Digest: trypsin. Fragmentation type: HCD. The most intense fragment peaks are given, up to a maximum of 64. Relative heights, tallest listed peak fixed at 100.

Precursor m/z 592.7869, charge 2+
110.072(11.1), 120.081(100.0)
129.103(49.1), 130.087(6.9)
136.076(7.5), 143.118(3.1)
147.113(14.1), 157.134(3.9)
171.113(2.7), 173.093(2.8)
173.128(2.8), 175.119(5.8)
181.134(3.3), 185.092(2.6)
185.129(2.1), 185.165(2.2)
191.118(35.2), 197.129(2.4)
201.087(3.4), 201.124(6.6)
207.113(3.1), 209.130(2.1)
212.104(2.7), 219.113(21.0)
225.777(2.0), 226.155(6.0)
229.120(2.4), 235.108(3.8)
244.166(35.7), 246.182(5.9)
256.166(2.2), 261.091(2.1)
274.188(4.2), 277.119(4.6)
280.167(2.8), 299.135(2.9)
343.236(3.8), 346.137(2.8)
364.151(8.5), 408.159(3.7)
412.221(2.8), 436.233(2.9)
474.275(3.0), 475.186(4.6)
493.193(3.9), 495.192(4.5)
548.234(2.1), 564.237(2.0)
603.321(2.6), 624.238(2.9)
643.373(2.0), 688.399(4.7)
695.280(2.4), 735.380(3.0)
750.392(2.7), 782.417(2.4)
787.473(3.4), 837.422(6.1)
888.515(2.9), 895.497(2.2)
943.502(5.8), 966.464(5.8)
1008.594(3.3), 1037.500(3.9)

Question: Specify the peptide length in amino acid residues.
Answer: Residues: 10.

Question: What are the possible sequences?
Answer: FAESFEMVPK
How sure: very strong, 99%

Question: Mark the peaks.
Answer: 120.081 = imm(F), 129.103 = y1-H2O+, 130.087 = y1-NH3+, 147.113 = y1+, 173.093 = internal AE-CO, 191.118 = a2+, 197.129 = internal VP, 201.087 = internal AE, 207.113 = internal SF-CO, 219.113 = b2+, 226.155 = y2-H2O+, 235.108 = internal SF, 244.166 = y2+, 261.091 = internal EM, 277.119 = internal FE, 343.236 = y3+, 364.151 = internal ESF, 408.159 = internal FEM, 474.275 = y4+, 493.193 = internal ESFE, 495.192 = internal SFEM, 603.321 = y5+, 750.392 = y6+, 837.422 = y7+, 966.464 = y8+, 1037.500 = y9+

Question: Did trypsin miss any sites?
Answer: Missed sites: 0.

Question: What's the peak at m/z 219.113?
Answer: The ion observed at m/z 219.113 is b2+. It represents the first 2 residues (FA), charge 1+.

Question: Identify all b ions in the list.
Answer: b2.

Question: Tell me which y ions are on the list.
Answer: y1, y2, y3, y4, y5, y6, y7, y8 and y9.